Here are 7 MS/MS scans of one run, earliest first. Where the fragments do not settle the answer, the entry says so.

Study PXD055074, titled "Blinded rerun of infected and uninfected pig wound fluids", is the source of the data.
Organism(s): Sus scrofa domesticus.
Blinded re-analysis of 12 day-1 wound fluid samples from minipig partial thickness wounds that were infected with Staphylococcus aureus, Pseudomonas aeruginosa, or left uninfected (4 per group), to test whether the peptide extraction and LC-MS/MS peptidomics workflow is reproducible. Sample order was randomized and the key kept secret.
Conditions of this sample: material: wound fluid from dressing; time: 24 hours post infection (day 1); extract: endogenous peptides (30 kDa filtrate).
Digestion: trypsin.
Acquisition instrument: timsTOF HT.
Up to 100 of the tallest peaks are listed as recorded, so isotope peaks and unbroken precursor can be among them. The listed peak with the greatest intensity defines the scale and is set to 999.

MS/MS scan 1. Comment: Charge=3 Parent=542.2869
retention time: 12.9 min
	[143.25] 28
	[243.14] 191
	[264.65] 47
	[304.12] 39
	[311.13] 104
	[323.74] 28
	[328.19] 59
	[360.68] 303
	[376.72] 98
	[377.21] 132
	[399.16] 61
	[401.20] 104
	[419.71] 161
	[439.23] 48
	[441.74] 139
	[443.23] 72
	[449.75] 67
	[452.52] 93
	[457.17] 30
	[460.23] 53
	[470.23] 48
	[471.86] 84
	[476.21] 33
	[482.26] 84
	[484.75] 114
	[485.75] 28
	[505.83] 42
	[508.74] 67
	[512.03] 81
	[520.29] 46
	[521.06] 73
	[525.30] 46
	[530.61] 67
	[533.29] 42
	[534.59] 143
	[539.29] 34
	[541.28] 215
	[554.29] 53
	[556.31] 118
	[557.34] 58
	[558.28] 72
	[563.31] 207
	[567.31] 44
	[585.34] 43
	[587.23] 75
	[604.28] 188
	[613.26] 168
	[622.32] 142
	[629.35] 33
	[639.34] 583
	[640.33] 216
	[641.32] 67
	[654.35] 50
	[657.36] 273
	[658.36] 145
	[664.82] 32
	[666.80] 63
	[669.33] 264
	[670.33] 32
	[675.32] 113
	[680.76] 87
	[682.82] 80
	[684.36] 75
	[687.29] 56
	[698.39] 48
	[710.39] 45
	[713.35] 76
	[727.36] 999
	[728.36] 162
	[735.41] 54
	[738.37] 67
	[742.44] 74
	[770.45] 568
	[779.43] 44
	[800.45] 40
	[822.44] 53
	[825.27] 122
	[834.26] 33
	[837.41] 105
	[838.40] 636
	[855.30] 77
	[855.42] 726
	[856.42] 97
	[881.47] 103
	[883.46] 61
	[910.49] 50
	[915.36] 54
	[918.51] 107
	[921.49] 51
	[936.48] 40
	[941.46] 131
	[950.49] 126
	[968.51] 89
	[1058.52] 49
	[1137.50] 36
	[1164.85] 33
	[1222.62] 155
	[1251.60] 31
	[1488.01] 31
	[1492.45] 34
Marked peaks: 482.26 = y4 | 539.29 = y5 | 640.33 = y6 | 727.36 = y7 | 855.42 = y8 | 968.51 = y9 | 484.75 = y9²⁺ | 556.31 = b6 | 657.36 = b7 | 770.45 = b8 | 449.75 = b9²⁺ | 622.32 = y6-H2O | 837.41 = y8-H2O | 838.40 = y8-NH3 | 419.71 = y8-NH3²⁺ | 950.49 = y9-H2O | 439.23 = b5-H2O | 639.34 = b7-H2O | 376.72 = b8-H2O²⁺ | 377.21 = b8-NH3²⁺ | 881.47 = b9-NH3 | 563.31 = b12-H2O²⁺ | 401.20 = int AEVT | 658.36 = b7+i | 728.36 = y7+i | 856.42 = y8+i
Call: GKAAEVTIQSTGTFSK - very likely, 90%
Molecular formula: C70H117N19O25
Bond coverage: 7 of 15

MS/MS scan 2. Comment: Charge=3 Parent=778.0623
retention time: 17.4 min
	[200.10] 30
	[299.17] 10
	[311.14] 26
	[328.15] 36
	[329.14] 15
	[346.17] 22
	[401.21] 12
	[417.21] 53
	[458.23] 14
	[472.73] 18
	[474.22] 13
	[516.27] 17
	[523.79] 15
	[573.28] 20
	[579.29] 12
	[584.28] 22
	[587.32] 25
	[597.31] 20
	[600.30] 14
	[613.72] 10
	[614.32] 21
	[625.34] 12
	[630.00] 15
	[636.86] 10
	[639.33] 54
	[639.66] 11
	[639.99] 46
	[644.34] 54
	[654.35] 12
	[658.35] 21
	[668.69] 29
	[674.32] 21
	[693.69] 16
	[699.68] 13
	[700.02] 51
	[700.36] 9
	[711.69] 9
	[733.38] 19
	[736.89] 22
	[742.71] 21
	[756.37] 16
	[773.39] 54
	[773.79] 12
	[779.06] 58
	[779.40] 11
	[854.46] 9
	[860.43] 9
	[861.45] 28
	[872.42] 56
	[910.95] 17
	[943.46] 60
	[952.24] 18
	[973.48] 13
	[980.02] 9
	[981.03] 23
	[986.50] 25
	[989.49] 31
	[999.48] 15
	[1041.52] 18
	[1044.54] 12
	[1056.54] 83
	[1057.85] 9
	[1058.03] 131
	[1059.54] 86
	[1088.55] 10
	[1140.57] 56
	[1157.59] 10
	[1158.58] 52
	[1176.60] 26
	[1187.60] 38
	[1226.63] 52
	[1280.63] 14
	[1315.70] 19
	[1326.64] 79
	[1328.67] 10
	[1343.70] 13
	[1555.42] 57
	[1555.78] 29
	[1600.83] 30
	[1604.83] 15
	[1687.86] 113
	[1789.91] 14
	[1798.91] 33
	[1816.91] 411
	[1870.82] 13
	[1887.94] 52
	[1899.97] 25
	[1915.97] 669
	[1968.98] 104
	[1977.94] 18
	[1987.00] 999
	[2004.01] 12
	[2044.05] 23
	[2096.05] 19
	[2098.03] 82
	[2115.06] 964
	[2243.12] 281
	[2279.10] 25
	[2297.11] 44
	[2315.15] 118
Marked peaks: no assignments
Call: none found

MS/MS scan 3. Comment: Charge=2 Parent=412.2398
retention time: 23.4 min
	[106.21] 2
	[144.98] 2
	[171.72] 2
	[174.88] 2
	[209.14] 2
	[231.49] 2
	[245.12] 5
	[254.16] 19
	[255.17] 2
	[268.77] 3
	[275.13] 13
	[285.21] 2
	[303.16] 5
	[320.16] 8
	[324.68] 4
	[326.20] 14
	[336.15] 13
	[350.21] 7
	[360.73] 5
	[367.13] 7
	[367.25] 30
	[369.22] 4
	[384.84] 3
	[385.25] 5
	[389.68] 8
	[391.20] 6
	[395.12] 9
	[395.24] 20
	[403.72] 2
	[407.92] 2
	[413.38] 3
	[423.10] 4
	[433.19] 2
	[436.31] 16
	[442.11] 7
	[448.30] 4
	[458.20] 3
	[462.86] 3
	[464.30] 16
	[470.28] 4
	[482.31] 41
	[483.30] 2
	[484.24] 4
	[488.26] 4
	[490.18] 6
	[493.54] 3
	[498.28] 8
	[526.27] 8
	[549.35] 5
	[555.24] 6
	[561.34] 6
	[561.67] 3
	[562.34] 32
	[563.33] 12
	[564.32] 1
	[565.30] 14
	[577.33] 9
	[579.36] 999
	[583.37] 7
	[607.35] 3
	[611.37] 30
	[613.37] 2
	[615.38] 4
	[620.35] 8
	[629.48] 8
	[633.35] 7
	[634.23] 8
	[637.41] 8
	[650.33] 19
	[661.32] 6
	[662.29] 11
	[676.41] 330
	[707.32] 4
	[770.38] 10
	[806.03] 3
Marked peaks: 563.33 = y5 | 676.41 = y6 | 620.35 = b5 | 613.37 = b6-CH4SO | 403.72 = precursor-NH3²⁺
Call: FLM(+15.99)VLGK - toss-up, 45%

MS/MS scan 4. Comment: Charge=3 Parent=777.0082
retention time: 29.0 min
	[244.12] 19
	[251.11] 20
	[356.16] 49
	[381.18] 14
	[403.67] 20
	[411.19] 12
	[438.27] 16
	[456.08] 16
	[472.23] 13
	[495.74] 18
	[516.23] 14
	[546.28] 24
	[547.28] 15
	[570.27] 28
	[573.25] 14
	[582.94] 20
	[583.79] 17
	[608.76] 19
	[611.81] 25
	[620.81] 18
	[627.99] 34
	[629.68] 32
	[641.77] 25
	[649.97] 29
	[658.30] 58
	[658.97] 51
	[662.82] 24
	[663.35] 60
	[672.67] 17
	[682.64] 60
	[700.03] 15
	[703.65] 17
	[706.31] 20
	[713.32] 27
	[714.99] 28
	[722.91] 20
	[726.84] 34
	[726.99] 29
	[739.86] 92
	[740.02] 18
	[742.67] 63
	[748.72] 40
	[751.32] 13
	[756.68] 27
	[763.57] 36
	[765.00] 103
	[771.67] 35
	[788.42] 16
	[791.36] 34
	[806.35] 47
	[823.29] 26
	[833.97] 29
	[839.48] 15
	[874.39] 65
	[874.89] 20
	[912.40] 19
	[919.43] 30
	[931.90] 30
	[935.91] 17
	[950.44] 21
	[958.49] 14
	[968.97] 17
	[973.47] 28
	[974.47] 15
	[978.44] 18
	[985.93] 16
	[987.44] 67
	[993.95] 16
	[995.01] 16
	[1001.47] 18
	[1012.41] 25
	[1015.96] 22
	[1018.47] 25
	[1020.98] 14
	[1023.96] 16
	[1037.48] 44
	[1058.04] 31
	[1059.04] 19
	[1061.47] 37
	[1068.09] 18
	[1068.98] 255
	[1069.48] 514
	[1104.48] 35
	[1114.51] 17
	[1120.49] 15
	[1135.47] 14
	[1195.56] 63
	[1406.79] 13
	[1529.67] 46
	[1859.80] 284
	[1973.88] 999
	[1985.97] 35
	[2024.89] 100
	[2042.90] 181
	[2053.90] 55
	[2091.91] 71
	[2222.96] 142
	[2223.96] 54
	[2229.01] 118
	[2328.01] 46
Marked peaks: 1135.47 = y10 | 641.77 = y11²⁺ | 806.35 = b9 | 919.43 = b10 | 495.74 = b11²⁺ | 874.39 = b18²⁺ | 1973.88 = b20 | 987.44 = b20²⁺ | 1068.98 = b21²⁺ | 978.44 = b20-H2O²⁺ | 874.89 = b18²⁺+i | 1069.48 = b21²⁺+i
Call: THPGGPGSDLAGFFHPDGPEYSS - very likely, 90%
Molecular formula: C104H141N27O35
Bond coverage: 8 of 22

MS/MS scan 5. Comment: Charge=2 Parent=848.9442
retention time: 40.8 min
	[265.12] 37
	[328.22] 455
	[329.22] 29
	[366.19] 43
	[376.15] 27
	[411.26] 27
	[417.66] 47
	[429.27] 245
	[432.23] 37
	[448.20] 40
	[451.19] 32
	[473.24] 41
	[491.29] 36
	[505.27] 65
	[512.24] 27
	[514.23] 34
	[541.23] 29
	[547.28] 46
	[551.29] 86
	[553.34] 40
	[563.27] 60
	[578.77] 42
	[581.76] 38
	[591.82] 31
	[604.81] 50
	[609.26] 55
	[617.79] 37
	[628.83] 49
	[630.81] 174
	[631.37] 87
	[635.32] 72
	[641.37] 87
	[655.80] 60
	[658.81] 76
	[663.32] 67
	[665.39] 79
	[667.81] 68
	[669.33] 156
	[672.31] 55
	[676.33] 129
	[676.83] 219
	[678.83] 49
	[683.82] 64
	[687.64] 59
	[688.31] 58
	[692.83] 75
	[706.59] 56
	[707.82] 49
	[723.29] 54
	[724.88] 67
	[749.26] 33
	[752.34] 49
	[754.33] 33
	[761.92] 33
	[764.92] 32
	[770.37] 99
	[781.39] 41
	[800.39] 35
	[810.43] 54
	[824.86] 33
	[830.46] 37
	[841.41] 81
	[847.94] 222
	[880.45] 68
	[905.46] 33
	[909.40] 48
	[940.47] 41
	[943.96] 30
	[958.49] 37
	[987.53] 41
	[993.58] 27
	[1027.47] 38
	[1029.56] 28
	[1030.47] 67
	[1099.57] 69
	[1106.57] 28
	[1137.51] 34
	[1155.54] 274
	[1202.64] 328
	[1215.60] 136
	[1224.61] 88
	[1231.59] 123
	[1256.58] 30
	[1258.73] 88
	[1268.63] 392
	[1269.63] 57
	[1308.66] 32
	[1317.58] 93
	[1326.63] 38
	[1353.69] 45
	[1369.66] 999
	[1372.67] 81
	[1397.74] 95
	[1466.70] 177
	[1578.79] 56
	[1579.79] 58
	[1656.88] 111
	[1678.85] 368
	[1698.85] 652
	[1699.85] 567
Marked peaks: 328.22 = y3 | 429.27 = y4 | 541.23 = b4 | 669.33 = b5 | 770.37 = b6 | 1027.47 = b8 | 514.23 = b8²⁺ | 1155.54 = b9 | 1268.63 = b10 | 1369.66 = b11 | 1466.70 = b12 | 411.26 = y4-H2O | 1578.79 = y13-NH3 | 752.34 = b6-H2O | 1137.51 = b9-H2O | 676.33 = b11-H2O²⁺ | 676.83 = b11-NH3²⁺ | 781.39 = b13-H2O²⁺ | 329.22 = y3+i | 1269.63 = b10+i | 1579.79 = y13-NH3+i
Call: TYFEKTQEQLTPLV - near certain, 99%
Molecular formula: C78H121N17O25
Bond coverage: 8 of 13

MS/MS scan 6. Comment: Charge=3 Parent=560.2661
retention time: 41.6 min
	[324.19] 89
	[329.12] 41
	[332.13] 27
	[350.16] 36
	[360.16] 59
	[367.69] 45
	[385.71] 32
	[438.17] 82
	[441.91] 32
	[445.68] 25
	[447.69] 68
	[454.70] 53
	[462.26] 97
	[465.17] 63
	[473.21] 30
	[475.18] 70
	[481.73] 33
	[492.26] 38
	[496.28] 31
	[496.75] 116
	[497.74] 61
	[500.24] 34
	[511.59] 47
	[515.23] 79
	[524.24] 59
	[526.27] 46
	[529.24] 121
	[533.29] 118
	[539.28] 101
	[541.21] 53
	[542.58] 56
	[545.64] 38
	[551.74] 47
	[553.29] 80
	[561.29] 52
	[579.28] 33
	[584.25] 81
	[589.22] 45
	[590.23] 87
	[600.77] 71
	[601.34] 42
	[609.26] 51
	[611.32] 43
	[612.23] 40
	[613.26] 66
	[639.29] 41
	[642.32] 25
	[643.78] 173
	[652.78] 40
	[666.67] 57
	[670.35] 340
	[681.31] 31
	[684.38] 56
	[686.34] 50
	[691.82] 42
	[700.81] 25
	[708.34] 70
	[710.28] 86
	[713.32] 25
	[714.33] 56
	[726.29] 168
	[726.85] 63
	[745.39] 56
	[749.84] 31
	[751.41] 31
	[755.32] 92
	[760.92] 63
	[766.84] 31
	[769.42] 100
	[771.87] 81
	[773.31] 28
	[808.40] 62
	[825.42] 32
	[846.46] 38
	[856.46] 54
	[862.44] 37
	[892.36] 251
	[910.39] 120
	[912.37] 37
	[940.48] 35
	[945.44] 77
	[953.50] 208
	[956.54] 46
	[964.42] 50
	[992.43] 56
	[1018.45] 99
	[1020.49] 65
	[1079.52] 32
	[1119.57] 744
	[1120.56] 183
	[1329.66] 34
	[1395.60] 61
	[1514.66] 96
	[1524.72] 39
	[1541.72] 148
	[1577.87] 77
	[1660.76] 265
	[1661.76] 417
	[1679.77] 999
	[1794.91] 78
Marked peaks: 462.26 = y4 | 533.29 = y5 | 670.35 = y6 | 769.42 = y7 | 856.46 = y8 | 953.50 = y9 | 1329.66 = y12 | 1541.72 = y14 | 465.17 = b4 | 612.23 = b5 | 726.29 = b6 | 609.26 = b11²⁺ | 652.78 = b12²⁺ | 766.84 = b14²⁺ | 751.41 = y7-H2O | 714.33 = y13-NH3²⁺ | 1524.72 = y14-NH3 | 332.13 = b3-H2O | 892.36 = b8-H2O | 600.77 = b11-NH3²⁺ | 643.78 = b12-H2O²⁺ | 700.81 = b13-NH3²⁺ | 1514.66 = b14-H2O | 475.18 = int PDDF | 492.26 = int PSVHA
Call: HPDDFNPSVHASLDK - near certain, 99%
Molecular formula: C73H107N21O25
Bond coverage: 12 of 14

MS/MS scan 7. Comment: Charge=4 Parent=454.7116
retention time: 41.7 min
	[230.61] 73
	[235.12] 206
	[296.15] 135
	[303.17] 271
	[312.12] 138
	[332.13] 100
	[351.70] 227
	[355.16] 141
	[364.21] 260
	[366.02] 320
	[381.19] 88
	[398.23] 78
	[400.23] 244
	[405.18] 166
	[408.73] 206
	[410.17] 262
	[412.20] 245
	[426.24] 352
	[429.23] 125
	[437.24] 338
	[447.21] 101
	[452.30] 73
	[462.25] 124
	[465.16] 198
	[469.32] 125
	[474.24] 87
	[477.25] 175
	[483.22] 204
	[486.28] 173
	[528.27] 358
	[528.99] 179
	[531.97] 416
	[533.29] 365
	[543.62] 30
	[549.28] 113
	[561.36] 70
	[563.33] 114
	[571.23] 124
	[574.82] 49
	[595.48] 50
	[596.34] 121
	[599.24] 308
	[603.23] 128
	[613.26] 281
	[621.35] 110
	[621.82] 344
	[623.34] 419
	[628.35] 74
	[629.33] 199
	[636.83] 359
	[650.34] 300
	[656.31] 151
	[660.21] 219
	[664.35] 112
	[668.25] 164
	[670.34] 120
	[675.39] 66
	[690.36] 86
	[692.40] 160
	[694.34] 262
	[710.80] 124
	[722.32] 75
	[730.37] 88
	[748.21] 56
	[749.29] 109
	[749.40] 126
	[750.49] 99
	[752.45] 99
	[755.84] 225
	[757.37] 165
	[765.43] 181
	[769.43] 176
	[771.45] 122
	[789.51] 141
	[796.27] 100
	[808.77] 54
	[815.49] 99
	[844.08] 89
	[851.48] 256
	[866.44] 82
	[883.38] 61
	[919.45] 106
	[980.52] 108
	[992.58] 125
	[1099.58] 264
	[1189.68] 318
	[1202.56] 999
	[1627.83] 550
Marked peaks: 462.25 = y4 | 533.29 = y5 | 670.34 = y6 | 769.43 = y7 | 477.25 = y9²⁺ | 749.29 = b6 | 656.31 = y12-H2O²⁺
Call: HHPDDFNPSVHASLDK - toss-up, 55%